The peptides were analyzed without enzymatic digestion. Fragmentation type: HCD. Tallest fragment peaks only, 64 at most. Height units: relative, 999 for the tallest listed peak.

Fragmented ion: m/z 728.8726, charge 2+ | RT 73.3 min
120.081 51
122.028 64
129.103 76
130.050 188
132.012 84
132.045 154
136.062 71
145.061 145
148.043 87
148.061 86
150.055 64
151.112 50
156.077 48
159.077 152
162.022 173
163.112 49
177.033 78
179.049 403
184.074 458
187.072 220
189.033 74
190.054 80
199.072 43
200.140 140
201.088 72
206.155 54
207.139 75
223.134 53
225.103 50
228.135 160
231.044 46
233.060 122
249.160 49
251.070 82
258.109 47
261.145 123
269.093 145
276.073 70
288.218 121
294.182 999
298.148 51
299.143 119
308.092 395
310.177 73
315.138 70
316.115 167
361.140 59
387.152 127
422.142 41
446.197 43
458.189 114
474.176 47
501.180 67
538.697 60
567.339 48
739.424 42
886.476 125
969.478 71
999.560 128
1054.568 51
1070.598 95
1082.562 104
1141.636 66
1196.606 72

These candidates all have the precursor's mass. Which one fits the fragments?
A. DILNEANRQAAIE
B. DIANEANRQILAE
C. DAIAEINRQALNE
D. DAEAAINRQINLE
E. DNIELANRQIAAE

DAEAAINRQINLE, labeled D. Match counts for b and y ions: 3 for A, 1 for B, 3 for C, 13 for D and 1 for E.

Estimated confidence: 99%
Peak identities: y(1)+ = 148.06, y(2)+ = 261.15, y(7)+ = 886.48, y(8)+ = 999.56, y(9)+ = 1070.60, y(10)+ = 1141.64, b(2)+ = 187.07, b(3)+ = 316.12, b(4)+ = 387.15, b(5)+ = 458.19, b(9)+ = 969.48, b(10)+ = 1082.56, b(11)+ = 1196.61, y(1)-H2O+ = 130.05, a(2)+ = 159.08, a(10)+ = 1054.57